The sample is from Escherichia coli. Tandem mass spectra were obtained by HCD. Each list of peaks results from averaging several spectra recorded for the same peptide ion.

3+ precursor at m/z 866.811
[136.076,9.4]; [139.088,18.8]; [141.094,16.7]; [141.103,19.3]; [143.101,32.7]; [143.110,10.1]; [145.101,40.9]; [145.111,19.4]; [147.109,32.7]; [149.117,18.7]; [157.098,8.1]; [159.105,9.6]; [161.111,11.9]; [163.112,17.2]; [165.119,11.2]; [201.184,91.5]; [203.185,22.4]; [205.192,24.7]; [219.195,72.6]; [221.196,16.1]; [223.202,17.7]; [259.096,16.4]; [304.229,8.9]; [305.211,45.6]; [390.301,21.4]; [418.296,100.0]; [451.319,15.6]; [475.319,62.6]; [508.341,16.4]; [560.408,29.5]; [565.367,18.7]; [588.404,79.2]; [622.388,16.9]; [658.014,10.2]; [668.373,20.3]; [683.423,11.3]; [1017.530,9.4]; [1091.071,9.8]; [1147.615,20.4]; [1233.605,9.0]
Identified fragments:
* 451.32 = y1 +K[iTRAQ8plex]
* 508.34 = y2 +G
* 668.37 = y3 +C[Carbamidomethyl]
* 1233.61 = y7
* 1017.53 = y12(2+)
* 1091.07 = y13(2+) +F
* 418.30 = b1 +[iTRAQ8plex]-I
* 565.37 = b2 +F
* 622.39 = b3 +G
* 683.42 = b7(2+)
* 390.30 = a1
* 136.08 = Y immonium
* 305.21 = whole tag
Leading candidate: [iTRAQ8plex]-IFGPVK[iTRAQ8plex]DYEC[Carbamidomethyl]LC[Carbamidomethyl]GK[iTRAQ8plex]
Match confidence: very strong, 99%
Modified residues: an iTRAQ 8-plex tag on the N-terminus, an iTRAQ 8-plex tag on K6, carbamidomethylation on C10, carbamidomethylation on C12 and an iTRAQ 8-plex tag on K14
Molecular formula: C96[13C]21H188N27[15N]3O31S2
Intensity explained: 29%
Cleavages seen: 7 of 13
Residues whose order the peaks leave open: P4-D7, Y8-L11